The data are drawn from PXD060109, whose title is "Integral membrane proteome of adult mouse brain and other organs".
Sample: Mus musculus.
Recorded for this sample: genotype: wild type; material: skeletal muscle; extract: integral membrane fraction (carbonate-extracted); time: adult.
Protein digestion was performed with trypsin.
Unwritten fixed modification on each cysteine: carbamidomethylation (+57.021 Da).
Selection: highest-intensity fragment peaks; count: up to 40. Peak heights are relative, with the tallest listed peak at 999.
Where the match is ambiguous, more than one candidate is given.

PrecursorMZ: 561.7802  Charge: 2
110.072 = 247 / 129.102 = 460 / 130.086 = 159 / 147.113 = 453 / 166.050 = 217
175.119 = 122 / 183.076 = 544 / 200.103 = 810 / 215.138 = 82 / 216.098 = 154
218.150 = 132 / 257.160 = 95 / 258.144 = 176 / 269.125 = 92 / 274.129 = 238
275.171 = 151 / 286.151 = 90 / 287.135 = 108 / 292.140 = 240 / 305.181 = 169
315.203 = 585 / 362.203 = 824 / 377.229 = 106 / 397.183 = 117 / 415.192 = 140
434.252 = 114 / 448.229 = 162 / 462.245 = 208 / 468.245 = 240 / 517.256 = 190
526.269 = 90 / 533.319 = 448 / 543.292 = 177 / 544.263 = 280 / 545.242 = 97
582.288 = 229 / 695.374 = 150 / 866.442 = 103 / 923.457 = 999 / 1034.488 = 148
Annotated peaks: 147.113 y1 | 218.150 y2 | 305.181 y3 | 468.245 y4 | 582.288 y5 | 695.374 y6 | 866.442 y8 | 923.457 y9 | 200.103 b2 | 129.102 y1-H2O | 130.086 y1-NH3 | 1034.488 y10-NH3 | 517.256 y10-H2O 2+ | 183.076 b2-NH3
ID: AQGGNLNYSAK, probability 0.99
Mods: none | Cleavages seen: 8 of 10 | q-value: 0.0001 | Protein match: Lysosomal dipeptide transporter MFSD1 (Mfsd1, Q9DC37) | Taxon: Mus musculus | Neutral mass: 1121.546 Da | Order not shown by the fragments: A1-Q2, G4-N5